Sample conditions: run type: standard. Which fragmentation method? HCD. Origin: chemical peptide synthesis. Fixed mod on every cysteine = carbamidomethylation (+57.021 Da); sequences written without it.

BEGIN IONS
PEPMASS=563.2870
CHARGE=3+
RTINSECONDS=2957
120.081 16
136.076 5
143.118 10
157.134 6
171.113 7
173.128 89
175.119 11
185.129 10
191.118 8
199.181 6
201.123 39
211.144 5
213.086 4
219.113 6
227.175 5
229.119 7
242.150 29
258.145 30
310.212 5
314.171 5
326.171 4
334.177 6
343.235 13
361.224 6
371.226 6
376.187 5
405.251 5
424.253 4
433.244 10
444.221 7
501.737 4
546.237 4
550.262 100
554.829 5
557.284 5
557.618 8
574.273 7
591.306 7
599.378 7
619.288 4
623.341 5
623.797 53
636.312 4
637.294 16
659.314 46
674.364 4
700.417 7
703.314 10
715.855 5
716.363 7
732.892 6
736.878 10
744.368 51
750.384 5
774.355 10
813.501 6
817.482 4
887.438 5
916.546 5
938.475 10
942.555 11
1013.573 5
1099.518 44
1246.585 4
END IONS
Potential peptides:
  SLGLAFPDLAEHFDR | high
Modified residues: none
Theoretical neutral mass: 1686.8366 Da
Precursor error: +1.5 ppm
Residues whose order the peaks leave open: S1-L2, F13-D14
Peaks accounted for: y1 at 175.12 | y3²⁺ at 219.11 | y4 at 574.27 | y5 at 703.31 | y6 at 774.36 | y7 at 887.44 | y7²⁺ at 444.22 | y8²⁺ at 501.74 | y9 at 1099.52 | y9²⁺ at 550.26 | y10 at 1246.59 | y10²⁺ at 623.80 | y11²⁺ at 659.31 | y12²⁺ at 715.86 | y13²⁺ at 744.37 | b2 at 201.12 | b3 at 258.15 | b4 at 371.23 | b5-H2O at 424.25 | a2 at 173.13 | a4 at 343.24 | prec-H2O³⁺ at 557.28 | LG-CO internal at 143.12 | LA-CO internal at 157.13 | LG internal at 171.11 | LA internal at 185.13 | PD internal at 213.09 | DL internal at 229.12 | GLA internal at 242.15 | LAE internal at 314.17 | PDL internal at 326.17 | immonium F at 120.08 | prec-H2O³⁺ 13C at 557.62 | y12²⁺ 13C at 716.36